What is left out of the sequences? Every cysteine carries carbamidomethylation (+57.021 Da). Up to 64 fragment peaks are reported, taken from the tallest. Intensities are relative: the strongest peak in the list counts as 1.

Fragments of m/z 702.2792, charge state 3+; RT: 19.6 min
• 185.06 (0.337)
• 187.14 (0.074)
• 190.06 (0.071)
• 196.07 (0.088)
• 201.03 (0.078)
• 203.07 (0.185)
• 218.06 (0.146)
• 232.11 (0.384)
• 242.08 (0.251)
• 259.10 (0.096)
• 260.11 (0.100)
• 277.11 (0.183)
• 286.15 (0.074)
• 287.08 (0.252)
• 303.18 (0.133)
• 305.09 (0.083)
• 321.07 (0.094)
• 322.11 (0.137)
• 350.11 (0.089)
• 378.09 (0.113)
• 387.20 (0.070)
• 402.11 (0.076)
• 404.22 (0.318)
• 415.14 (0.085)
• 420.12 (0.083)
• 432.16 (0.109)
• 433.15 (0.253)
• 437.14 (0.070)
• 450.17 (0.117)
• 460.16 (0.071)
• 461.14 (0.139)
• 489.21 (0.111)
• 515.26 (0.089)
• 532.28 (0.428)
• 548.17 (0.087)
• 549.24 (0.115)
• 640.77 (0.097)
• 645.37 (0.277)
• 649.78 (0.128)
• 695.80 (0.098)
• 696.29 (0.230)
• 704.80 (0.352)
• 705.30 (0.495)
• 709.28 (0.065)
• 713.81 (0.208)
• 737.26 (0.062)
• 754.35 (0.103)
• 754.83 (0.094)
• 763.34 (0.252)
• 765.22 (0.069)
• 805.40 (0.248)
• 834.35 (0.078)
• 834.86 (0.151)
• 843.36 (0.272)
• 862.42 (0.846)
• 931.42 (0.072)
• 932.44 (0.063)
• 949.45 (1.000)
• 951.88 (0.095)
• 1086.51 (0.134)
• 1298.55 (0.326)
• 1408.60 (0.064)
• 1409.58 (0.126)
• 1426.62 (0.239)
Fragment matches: 185.06 [b2-H2O], 190.06 [int GC-CO], 203.07 [b2], 218.06 [int GC], 232.11 [int CV-CO], 242.08 [b3-H2O], 260.11 [int CV], 286.15 [y2-NH3], 287.08 [int SGC-H2O], 303.18 [y2], 305.09 [int SGC], 321.07 [int CC], 350.11 [int N[-17.0265]DH], 378.09 [int GCC], 387.20 [y3-NH3], 402.11 [b4-H2O], 404.22 [y3], 420.12 [b4], 437.14 [int N[-17.0265]DHS], 515.26 [y4-NH3], 532.28 [y4], 640.77 [y11-H2O++], 645.37 [y5], 649.78 [y11++], 704.80 [y12-H2O++], 705.30 [y12-NH3++], 713.81 [y12++], 754.35 [y13-H2O++], 754.83 [y13-NH3++], 763.34 [y13++], 805.40 [y6], 834.35 [y14-H2O++], 834.86 [y14-H2O++ M+1], 843.36 [y14++], 862.42 [y7], 949.45 [y8], 951.88 [y16++], 1086.51 [y9], 1298.55 [y11], 1408.60 [y12-H2O], 1409.58 [y12-NH3], 1426.62 [y12]
Sequence: DSGCCVQN[-17.0265]DHSGCIQTQR (70%)
Neutral mass: 2103.816 Da

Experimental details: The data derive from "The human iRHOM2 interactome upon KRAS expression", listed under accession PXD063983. Species: Homo sapiens. Conditions of this sample: material: cells (anti-HA immunoprecipitate); genotype: HA-iRhom2 wild type; treatment: KRAS G12V expression; medium: DMEM high glucose with 10% FBS; extract: anti-HA pull-down, on-bead tryptic digest. Proteins were proteolysed with trypsin. Acquired on Q Exactive with HCD.